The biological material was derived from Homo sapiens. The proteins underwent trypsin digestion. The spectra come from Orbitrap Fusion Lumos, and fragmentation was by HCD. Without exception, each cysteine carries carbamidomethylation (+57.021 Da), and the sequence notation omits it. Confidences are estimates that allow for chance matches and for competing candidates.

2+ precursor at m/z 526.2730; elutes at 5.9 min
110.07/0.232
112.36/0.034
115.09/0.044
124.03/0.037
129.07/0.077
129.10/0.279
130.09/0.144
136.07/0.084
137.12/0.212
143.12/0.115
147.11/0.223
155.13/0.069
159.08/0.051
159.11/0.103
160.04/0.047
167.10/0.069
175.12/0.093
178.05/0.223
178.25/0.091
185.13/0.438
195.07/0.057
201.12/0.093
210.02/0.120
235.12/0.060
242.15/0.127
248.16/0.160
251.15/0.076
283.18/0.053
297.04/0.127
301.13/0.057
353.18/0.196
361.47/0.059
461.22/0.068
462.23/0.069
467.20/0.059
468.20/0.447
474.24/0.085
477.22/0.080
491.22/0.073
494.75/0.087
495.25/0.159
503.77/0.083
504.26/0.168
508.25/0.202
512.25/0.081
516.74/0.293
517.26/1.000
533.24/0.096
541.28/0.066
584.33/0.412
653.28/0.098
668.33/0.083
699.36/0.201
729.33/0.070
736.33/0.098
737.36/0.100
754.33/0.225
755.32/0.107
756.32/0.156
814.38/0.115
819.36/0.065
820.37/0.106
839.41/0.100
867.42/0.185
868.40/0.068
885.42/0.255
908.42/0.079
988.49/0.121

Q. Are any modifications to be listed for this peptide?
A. Yes, specifically a heavy SILAC label on R1 and a heavy SILAC label on R9.

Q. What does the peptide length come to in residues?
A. 9 residues long.

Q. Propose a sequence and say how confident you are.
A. R[Label:13C(6)15N(4)]ADDNATIR[Label:13C(6)15N(4)]
ID confidence: very high

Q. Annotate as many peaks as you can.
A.
* 468.20 = b4
* 185.13 = y1
* 584.33 = y5
* 885.42 = y8
* 754.33 = b7
* 699.36 = y6
* 353.18 = b3
* 867.42 = b8
* 814.38 = y7
* 839.41 = a8
* 653.28 = b6
* 868.40 = y8-NH3

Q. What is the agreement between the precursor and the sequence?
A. m/z calculated: 526.2733. Resulting error: -0.6 ppm.

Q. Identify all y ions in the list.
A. y1, y5, y6, y7 and y8.

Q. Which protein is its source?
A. Eukaryotic translation initiation factor 3 subunit G (EIF3G, O75821), residues 234 to 242.